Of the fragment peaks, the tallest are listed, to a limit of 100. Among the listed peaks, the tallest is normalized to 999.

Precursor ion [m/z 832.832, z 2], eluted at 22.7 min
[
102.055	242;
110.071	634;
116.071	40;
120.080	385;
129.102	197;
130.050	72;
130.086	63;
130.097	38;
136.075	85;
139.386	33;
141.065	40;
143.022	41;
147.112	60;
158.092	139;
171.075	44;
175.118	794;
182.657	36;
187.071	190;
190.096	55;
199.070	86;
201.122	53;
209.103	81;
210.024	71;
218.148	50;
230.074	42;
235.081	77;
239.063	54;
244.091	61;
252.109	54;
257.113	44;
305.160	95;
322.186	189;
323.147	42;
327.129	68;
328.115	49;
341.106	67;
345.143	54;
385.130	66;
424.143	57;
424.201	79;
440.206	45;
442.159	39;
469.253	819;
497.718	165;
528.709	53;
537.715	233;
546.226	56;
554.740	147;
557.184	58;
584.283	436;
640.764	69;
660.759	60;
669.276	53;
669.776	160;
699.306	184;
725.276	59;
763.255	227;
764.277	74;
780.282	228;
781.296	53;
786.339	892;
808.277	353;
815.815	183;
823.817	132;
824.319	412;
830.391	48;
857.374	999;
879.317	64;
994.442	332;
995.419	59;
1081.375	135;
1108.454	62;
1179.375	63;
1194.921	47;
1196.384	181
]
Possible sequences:
* [-17.0265]-QSEGGDNHASDDFFR | 0.99
Elemental formula: C69H93N21O28
Theoretical neutral mass: 1663.6499 Da
Share of listed intensity explained: 76%
Backbone bonds with an ion: 13 of 14
From protein: 4-aminobutyrate aminotransferase, mitochondrial (ABAT, P80404)
Protein positions: 296-310
Measured neutral mass: 1663.649 Da
Order taken from the database: Q1-S2
Fragment assignments: imm E (102.055), imm H (110.071), imm F (120.080), y1-NH3 (158.092), a2 (171.075), y1 (175.118), internal EG (187.071), b2 (199.070), internal HA (209.103), internal DN (230.074), internal EGG (244.091), internal NH (252.109), y2-NH3 (305.160), y2 (322.186), internal NHA (323.147), b3 (328.115), b4 (385.130), b5-H2O (424.143), b5 (442.159), y3 (469.253), y8++ (497.718), y9-NH3++ (546.226), y9++ (554.740), b6 (557.184), y4 (584.283), y11++ (640.764), y12-NH3++ (660.759), y12++ (669.276), y5 (699.306), y13-NH3++ (725.276), a8 (780.282), y6 (786.339), b8 (808.277), precursor-H2O++ (823.817), precursor-NH3++ (824.319), y7 (857.374), b9 (879.317), y8 (994.442), b11 (1081.375), b12-NH3 (1179.375)

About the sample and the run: The specimen is from Homo sapiens. The sample: run type: fraction series; material: post-mortem brain tissue; clinical group: dementia; fraction: ERLIC fraction 16. Fragmentation = HCD.